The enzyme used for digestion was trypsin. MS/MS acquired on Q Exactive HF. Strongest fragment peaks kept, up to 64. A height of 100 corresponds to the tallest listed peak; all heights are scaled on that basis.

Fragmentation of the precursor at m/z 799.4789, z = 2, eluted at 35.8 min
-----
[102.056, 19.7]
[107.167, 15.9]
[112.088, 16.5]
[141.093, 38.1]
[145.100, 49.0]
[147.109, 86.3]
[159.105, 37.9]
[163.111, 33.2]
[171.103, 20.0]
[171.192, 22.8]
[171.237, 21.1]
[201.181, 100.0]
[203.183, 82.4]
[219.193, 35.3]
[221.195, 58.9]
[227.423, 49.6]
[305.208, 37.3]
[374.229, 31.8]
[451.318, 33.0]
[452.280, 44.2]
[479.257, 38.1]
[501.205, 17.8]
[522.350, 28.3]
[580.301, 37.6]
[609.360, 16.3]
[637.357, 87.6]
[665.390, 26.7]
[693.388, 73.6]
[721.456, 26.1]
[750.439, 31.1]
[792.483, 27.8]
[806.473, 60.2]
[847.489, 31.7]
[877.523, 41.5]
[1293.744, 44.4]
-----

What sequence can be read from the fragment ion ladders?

The precursor is at m/z 799.4789, its charge is 2+, and its neutral mass is 1596.943 Da.

y ladder (C-terminus first), start = water + proton (19.018):
y1 451.318: +432.300 = K(+304.21)
y2 522.350: +71.032 = A
y4 721.456: +199.106 = a gap that fits A + Q (order open)
y5 792.483: +71.027 = A
Last y ion to MH+: 805.47 = an unassigned stretch

Stepping through the b ions from the N-terminus, beginning from a proton (1.007):
b 479.257: +478.250 = a gap consistent with S + S, after taking off the terminal +304.21
b 580.301: +101.044 = T
b 693.388: +113.087 = L/I
b 806.473: +113.085 = L/I
b 877.523: +71.050 = A

Sequence with mass gaps: [478.250 Da]TLLA[199.106 Da]AK(itraq8). Any L could be I.

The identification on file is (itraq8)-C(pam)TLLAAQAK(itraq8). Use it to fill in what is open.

(itraq8)-C(pam) weighs 478.252, for the gap of 478.250.
AQ weighs 199.096, for the gap of 199.106.
Peptide mass: 1596.948 Da (calculated).

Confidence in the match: high, 90%
Peak assignments: 451.318 [y1+] | 479.257 [b1+] | 522.350 [y2+] | 580.301 [b2+] | 665.390 [a3+] | 693.388 [b3+] | 721.456 [y4+] | 792.483 [y5+] | 806.473 [b4+] | 877.523 [b5+]